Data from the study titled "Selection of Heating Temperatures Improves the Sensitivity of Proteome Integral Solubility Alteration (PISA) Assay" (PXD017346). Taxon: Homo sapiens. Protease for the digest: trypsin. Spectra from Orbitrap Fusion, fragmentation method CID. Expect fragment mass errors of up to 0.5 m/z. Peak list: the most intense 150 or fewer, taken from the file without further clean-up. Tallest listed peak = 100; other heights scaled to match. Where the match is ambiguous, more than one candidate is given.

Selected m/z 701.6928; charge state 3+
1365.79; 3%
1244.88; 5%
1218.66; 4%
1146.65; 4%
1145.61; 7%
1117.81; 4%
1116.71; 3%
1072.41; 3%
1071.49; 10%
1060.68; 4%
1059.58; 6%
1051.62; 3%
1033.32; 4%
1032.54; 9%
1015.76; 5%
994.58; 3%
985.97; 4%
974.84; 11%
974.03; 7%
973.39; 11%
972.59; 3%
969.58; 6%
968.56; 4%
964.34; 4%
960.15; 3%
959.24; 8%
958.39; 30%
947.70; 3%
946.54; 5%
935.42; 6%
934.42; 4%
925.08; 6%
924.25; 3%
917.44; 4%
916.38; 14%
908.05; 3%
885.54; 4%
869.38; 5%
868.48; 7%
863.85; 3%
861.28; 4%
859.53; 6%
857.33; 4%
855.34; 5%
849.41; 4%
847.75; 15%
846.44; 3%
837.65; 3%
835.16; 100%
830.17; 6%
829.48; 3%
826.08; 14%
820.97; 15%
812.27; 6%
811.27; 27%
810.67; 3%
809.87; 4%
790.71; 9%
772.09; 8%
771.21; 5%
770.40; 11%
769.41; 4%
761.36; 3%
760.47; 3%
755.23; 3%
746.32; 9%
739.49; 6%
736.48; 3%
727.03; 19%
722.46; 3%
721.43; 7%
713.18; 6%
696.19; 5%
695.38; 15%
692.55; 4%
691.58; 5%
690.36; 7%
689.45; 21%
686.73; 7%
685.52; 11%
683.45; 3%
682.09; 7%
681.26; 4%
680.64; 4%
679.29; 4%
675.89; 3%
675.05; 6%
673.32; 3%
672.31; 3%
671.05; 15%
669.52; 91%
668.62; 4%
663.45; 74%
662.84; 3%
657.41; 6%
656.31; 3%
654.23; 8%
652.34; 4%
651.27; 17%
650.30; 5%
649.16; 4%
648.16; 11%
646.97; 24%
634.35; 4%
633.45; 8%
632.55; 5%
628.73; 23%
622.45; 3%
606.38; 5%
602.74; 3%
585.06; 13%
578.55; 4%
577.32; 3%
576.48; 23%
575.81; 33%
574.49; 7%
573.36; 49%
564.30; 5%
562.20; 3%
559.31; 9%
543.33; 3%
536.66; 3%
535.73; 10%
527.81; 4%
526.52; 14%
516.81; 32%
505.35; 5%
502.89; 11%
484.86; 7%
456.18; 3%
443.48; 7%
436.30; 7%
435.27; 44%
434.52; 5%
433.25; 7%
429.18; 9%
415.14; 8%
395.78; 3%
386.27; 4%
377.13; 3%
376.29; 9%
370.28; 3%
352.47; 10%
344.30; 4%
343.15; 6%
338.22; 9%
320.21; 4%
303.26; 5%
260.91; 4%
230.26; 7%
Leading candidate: [+229.1629]-RPPSAFFLFC[+57.0215]SEYRP
Estimated confidence: firm, 99%
Modifications: a TMT 6/10/11-plex tag on the N-terminus and carbamidomethylation on C10 | Error: -2.1 ppm | Intensity explained: 38% | Bonds covered: 10 of 14 | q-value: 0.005 | Source protein: High mobility group protein B1 (HMGB1, P09429) | Protein positions: 97-111 | Organism: Homo sapiens | Observed mass: 2102.057 Da
Ions assigned: b1+ = 386.27 | y3+ = 435.27 | y3+ M+1 = 436.30 | b7++ = 516.81 | b8++ = 573.36 | b9++ = 646.97 | y5+ = 651.27 | y5+ M+1 = 652.34 | b14+++ = 663.45 | b10++ = 727.03 | b11++ = 770.40 | y6+ = 811.27 | y6+ M+1 = 812.27 | b12-H2O++ = 826.08 | b12++ = 835.16 | b6+ = 885.54 | b13++ = 916.38 | y7+ = 958.39 | y7+ M+1 = 959.24 | b7+ = 1032.54 | y8+ = 1071.49 | y8+ M+1 = 1072.41 | b8+ = 1145.61 | b8+ M+1 = 1146.65 | y9+ = 1218.66